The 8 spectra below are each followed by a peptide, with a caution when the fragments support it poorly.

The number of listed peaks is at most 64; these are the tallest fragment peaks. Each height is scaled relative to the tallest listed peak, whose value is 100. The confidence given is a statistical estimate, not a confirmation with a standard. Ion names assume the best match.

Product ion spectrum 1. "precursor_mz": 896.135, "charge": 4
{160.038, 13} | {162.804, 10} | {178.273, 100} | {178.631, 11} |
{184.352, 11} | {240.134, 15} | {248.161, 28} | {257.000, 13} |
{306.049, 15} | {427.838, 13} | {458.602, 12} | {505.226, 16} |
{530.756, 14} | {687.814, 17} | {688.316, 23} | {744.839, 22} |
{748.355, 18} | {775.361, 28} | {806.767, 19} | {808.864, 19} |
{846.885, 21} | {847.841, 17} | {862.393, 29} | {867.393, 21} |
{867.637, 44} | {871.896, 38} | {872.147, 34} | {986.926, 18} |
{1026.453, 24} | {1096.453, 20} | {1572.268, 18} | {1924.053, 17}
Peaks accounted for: none
Best hit: no peptide assigned

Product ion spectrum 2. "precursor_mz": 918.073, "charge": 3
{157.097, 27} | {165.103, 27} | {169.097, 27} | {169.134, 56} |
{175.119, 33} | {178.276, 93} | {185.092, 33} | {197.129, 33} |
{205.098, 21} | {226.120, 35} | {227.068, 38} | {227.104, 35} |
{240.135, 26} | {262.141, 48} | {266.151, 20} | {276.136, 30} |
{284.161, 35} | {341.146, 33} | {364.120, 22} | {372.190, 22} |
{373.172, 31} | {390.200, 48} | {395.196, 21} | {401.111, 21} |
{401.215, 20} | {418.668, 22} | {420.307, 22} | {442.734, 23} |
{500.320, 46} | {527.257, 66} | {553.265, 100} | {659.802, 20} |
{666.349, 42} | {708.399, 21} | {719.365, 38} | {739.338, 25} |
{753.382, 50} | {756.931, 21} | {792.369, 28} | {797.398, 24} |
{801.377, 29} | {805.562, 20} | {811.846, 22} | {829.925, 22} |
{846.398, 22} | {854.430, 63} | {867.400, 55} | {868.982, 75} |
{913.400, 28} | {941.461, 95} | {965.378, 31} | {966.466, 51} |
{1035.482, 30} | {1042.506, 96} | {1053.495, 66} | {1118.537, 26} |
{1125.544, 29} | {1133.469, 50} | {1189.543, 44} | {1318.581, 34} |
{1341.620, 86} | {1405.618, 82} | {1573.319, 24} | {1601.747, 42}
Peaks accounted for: 262.141 is y2 +DK | 390.200 is y3 +Q | 553.265 is y4 +Y | 666.349 is y5 +L | 753.382 is y6 +S | 854.430 is y7 +T | 941.461 is y8 +S | 1042.506 is y9 +T | 1189.543 is y10 +M[Oxidation] | 1318.581 is y11 +E | 659.802 is y11^2 | 1405.618 is y12 +S | 1601.747 is y14 +PV | 801.377 is y14^2 | 401.215 is b4 | 965.378 is b9 | 372.190 is y3-H2O | 373.172 is y3-NH3 | 1125.544 is y10-CH4SO | 1341.620 is y12-CH4SO | 792.369 is y14-H2O^2 | 527.257 is b6-H3PO4 | 739.338 is b8-H3PO4 | 867.400 is b9-H3PO4 | 966.466 is b10-H3PO4 | 1053.495 is b11-H3PO4 | 1133.469 is b11-H2O | 157.097 is int(SP-CO) | 169.134 is int(PV-CO) | 185.092 is int(SP) | 197.129 is int(PV) | 266.151 is int(VSP-H2O) | 284.161 is int(VSP) | 341.146 is int(PDQ) | 364.120 is int(SEM[Oxidation])
Best hit: SGKQGS[Phospho]PDQVSPVSEM[Oxidation]TSTSLYQDK
Probability: 95%
Mods: phosphorylation on S6 and oxidation on M16; Chemical formula: C110H179N30O48PS

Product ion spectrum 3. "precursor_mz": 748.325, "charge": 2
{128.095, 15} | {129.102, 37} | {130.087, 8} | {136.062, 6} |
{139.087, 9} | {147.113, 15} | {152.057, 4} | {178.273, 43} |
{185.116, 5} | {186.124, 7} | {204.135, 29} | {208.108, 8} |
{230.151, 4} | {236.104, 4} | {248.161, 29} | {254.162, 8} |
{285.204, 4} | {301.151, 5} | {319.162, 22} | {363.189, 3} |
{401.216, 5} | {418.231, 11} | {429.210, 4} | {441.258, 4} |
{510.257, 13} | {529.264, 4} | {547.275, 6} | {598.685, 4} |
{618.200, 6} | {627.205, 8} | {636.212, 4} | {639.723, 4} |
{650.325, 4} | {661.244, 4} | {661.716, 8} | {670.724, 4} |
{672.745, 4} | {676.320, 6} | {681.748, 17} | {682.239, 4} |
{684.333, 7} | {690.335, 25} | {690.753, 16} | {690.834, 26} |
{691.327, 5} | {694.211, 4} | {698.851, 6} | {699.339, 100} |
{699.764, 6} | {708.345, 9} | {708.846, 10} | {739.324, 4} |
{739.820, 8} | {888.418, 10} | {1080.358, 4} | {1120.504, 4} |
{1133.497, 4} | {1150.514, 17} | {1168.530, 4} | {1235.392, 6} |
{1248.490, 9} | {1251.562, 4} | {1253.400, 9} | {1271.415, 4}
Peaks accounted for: 147.113 is y1 +K | 248.161 is y2 +T | 363.189 is y3 +D | 510.257 is y4 +F | 285.204 is b2 +RK | 1248.490 is b11 | 129.102 is y1-H2O | 130.087 is y1-NH3 | 230.151 is y2-H2O | 441.258 is b4-H3PO4 | 888.418 is b9-H3PO4 | 1150.514 is b11-H3PO4 | 1251.562 is b12-H3PO4 | 699.339 is prec-H3PO4^2 | 739.324 is prec-H2O^2 | 739.820 is prec-NH3^2
Best hit: RKSS[Phospho]TSGSDFDTK
Probability: 40%
Other candidates: RKS[Phospho]STSGSDFDTK [25%]; RKSSTSGS[Phospho]DFDTK [15%]; RKSSTS[Phospho]GSDFDTK [15%]
Too few site-determining ions to place the modification firmly.

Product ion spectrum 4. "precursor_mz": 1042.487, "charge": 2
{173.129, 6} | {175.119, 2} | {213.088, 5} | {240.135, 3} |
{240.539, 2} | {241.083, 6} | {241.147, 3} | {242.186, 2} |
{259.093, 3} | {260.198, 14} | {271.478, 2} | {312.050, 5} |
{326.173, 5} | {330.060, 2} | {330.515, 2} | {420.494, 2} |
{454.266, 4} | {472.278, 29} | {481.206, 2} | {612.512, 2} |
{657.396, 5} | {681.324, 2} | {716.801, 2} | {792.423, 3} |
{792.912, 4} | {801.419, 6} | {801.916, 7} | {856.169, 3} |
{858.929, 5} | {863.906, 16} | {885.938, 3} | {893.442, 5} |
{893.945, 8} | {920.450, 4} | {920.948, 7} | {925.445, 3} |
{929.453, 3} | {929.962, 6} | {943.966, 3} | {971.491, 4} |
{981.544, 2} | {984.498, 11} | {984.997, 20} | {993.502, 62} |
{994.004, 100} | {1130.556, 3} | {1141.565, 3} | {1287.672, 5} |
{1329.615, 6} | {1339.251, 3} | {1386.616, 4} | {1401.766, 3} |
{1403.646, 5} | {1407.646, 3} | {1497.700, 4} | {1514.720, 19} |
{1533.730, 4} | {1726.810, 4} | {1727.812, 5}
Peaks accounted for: none
Best hit: unidentified

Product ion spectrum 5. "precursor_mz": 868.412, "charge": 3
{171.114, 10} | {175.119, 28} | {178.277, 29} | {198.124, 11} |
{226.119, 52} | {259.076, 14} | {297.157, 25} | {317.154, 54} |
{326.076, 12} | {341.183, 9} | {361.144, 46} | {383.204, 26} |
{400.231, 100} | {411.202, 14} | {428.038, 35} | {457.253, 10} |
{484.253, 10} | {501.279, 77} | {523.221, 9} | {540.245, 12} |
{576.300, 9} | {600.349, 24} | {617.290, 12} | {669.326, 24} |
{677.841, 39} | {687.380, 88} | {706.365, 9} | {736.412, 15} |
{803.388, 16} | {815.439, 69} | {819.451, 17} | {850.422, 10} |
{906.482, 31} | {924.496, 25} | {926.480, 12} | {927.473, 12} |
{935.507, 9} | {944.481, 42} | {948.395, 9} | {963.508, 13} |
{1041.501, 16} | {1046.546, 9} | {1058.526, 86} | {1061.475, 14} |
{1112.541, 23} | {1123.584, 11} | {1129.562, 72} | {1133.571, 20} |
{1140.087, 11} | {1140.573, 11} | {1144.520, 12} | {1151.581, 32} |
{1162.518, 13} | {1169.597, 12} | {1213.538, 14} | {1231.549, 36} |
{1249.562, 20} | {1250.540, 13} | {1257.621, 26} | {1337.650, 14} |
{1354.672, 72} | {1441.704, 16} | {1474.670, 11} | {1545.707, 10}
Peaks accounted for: 175.119 is y1 +R | 400.231 is y3 +PQ | 501.279 is y4 +T | 600.349 is y5 +V | 687.380 is y6 +S | 815.439 is y7 +Q | 944.481 is y8 +E | 1058.526 is y9 +N | 1129.562 is y10 +A | 1257.621 is y11 +Q | 1354.672 is y12 +P | 677.841 is y12^2 | 1441.704 is y13 +S | 326.076 is b3 +SGT[Phospho] | 948.395 is b9 | 1061.475 is b10 +I | 1162.518 is b11 +T | 1249.562 is b12 +S | 1474.670 is b14 +PQ | 1545.707 is b15 +A | 383.204 is y3-NH3 | 484.253 is y4-NH3 | 1041.501 is y9-NH3 | 1112.541 is y10-NH3 | 1337.650 is y12-NH3 | 669.326 is y12-NH3^2 | 706.365 is b7-H3PO4 | 850.422 is b9-H3PO4 | 963.508 is b10-H3PO4 | 1144.520 is b11-H2O | 1151.581 is b12-H3PO4 | 1231.549 is b12-H2O | 576.300 is b12-H3PO4^2 | 198.124 is int(PQ-CO) | 226.119 is int(PQ) | 297.157 is int(PQA) | 411.202 is int(PQAN) | 540.245 is int(PQANE)
Best hit: SGT[Phospho]PPRQGSITSPQANEQSVTPQR
Probability: 85%
Other candidates: S[Phospho]GTPPRQGSITSPQANEQSVTPQR [10%]
Too few site-determining ions to place the modification firmly.
Mods: phosphorylation on T3; Chemical formula: C103H172N35O42P

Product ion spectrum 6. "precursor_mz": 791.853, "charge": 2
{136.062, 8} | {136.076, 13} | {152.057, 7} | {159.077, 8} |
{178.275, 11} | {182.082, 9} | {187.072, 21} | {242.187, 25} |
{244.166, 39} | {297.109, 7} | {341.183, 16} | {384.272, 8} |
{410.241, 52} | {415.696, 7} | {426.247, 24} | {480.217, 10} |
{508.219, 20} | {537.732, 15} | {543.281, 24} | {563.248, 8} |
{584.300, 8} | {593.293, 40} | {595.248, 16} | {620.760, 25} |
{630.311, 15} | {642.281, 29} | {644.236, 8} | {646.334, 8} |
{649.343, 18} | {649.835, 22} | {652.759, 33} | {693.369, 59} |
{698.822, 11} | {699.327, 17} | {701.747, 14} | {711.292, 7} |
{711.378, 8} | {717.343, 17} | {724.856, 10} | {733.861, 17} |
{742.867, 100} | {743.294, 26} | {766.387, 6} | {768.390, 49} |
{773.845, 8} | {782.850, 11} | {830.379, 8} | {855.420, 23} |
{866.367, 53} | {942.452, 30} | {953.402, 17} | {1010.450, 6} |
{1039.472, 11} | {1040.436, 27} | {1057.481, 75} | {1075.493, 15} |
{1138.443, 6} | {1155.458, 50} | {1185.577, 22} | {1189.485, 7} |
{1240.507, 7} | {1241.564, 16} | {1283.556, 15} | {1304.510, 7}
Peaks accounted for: 244.166 is y2 +PK | 508.219 is y4 +PS[Phospho] | 595.248 is y5 +S | 866.367 is y8 +PSS | 953.402 is y9 +S | 1040.436 is y10 +S | 1155.458 is y11 +D | 1283.556 is y12 +K | 642.281 is y12^2 | 698.822 is y13^2 +I | 187.072 is b2 +GE | 543.281 is b5 +IKD | 630.311 is b6 +S | 717.343 is b7 +S | 1075.493 is b11 | 584.300 is y6-H3PO4 | 768.390 is y8-H3PO4 | 855.420 is y9-H3PO4 | 942.452 is y10-H3PO4 | 1138.443 is y11-NH3 | 1185.577 is y12-H3PO4 | 593.293 is y12-H3PO4^2 | 649.835 is y13-H3PO4^2 | 410.241 is b4-H2O | 699.327 is b7-H2O | 1057.481 is b11-H2O | 1241.564 is b13-H3PO4 | 159.077 is a2 | 742.867 is prec-H3PO4^2 | 782.850 is prec-H2O^2 | 242.187 is int(IK)
Best hit: GEIKDSSPSSSPS[Phospho]PK
Probability: 99%
Mods: phosphorylation on S13; Chemical formula: C62H104N17O29P

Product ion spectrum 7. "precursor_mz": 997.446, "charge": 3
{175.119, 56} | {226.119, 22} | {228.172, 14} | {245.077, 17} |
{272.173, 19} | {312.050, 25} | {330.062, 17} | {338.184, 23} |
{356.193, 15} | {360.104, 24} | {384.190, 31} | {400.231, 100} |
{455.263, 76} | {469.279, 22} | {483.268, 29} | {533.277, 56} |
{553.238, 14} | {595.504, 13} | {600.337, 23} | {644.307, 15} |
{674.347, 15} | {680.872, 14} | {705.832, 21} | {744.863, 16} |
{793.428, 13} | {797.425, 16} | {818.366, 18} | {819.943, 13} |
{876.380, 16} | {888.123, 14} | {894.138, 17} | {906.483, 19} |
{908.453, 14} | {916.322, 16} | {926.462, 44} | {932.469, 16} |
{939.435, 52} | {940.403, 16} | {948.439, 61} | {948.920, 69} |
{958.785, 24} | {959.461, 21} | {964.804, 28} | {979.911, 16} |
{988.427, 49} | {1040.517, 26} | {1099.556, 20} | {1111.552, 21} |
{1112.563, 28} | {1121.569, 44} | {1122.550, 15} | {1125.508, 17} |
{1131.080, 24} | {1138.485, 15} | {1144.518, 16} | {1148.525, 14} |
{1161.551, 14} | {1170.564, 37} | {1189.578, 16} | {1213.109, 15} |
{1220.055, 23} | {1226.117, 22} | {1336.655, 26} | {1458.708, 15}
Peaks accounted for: none
Best hit: none found

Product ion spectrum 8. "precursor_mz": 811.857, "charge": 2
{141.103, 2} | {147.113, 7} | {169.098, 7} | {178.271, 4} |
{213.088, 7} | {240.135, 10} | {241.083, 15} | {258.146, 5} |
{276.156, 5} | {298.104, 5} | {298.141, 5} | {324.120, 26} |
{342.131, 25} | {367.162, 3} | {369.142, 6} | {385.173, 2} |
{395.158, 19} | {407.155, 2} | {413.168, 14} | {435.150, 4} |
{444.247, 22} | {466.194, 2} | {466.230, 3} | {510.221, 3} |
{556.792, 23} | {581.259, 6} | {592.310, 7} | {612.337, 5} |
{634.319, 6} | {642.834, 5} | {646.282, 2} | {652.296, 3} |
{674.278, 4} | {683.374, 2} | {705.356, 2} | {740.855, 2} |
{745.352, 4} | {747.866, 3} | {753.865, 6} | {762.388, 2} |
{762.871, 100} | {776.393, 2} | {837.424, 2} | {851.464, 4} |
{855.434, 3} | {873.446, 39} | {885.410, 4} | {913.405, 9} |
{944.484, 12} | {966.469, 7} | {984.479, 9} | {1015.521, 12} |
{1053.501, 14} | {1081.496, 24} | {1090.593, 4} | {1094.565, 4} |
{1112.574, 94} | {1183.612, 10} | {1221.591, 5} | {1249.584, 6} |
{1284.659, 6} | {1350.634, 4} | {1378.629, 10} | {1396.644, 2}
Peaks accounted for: none
Best hit: no reliable match

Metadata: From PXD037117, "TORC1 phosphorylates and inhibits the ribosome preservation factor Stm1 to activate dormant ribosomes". The study covers Saccharomyces cerevisiae and Homo sapiens. The peptides were measured on Orbitrap Fusion Lumos.